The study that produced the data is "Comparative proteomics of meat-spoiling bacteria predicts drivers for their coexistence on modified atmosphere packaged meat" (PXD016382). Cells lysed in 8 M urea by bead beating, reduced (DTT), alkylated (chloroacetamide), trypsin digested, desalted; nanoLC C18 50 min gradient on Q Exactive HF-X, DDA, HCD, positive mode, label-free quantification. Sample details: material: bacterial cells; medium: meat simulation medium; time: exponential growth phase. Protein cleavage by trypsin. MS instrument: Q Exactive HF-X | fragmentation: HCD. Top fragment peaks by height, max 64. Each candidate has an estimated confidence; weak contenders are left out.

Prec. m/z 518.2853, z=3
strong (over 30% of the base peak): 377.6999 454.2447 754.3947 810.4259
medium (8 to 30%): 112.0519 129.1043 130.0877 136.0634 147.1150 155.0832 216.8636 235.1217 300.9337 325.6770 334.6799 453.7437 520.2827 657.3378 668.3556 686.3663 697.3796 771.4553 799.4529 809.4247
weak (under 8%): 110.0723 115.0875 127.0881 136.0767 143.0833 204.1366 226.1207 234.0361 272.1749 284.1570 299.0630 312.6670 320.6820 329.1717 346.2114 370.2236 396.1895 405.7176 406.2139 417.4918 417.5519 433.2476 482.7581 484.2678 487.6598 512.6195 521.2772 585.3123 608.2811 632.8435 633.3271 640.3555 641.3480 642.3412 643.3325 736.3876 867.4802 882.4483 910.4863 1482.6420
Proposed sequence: RAAANTTLPHSSGAAK
Estimated confidence: secure, 99%
Runners-up: none found
Mods: none
Elemental formula: C64H109N23O22
Precursor error: +14.4 ppm
Matched intensity: 41%
Cleavages seen: 10 of 15
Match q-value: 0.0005
Precursor neutral mass: 1551.834 Da
Termini: one end was not made by the enzyme
Order not shown by the fragments: R1-A4, G13-A15
Labelled peaks: 754.3947 (y8), 377.6999 (y8 2+), 799.4529 (b8), 686.3663 (b7), 668.3556 (b7-H2O), 520.2827 (y6), 129.1043 (y1-H2O), 771.4553 (a8), 147.1150 (y1), 334.6799 (b7-H2O 2+), 657.3378 (y7), 130.0877 (y1-NH3), 329.1717 (y7 2+), 736.3876 (y8-H2O), 484.2678 (b5), 867.4802 (y9), 585.3123 (b6), 284.1570 (b6-H2O 2+), 433.2476 (y5), 346.2114 (y4), 110.0723 (imm(H)), 370.2236 (b4)